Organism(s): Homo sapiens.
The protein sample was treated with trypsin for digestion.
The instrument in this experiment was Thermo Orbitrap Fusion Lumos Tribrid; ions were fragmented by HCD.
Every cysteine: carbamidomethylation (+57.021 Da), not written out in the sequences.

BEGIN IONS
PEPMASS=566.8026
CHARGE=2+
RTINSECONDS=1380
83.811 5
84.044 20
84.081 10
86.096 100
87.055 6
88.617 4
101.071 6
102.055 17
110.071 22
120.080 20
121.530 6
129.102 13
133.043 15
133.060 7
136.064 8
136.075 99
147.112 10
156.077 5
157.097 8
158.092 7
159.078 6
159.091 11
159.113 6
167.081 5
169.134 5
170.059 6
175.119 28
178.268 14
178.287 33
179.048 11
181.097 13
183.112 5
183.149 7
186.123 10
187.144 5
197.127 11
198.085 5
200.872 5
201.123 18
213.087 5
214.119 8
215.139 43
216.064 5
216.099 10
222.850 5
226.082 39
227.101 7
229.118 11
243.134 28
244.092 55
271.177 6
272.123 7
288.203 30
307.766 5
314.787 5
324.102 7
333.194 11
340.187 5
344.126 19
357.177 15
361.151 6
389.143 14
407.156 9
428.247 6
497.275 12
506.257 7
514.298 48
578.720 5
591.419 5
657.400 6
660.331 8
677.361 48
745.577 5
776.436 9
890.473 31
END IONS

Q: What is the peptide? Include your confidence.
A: LENVYPELR
Assignment confidence: almost certain, 99%

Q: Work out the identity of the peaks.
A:
* 86.096 = immonium L/I
* 136.075 = immonium Y
* 244.092 = EN internal
* 677.361 = y(5)
* 514.298 = y(4)
* 215.139 = a(2)
* 226.082 = EN-H2O internal
* 890.473 = y(7)
* 288.203 = y(2)
* 243.134 = b(2)
* 175.119 = y(1)
* 84.044 = immonium E-H2O
* 102.055 = immonium E
* 357.177 = b(3)
* 497.275 = y(4)-NH3
* 186.123 = NV-CO internal
* 216.099 = EN-CO internal
* 776.436 = y(6)
* 660.331 = y(5)-NH3
* 214.119 = NV internal
* 227.101 = PE internal
* 158.092 = y(1)-NH3
* 87.055 = immonium N
* 271.177 = y(2)-NH3
* 340.187 = PEL internal

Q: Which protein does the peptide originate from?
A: Polypeptide N-acetylgalactosaminyltransferase 2 (GALNT2, Q10471), residues 430 to 438.

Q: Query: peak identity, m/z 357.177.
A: The ion b(3) gives the peak at m/z 357.177; it corresponds to the first 3 residues (LEN), charge 1+.

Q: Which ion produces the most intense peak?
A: The signal at m/z 86.096 corresponds to immonium L/I, namely the immonium ion of leucine or isoleucine.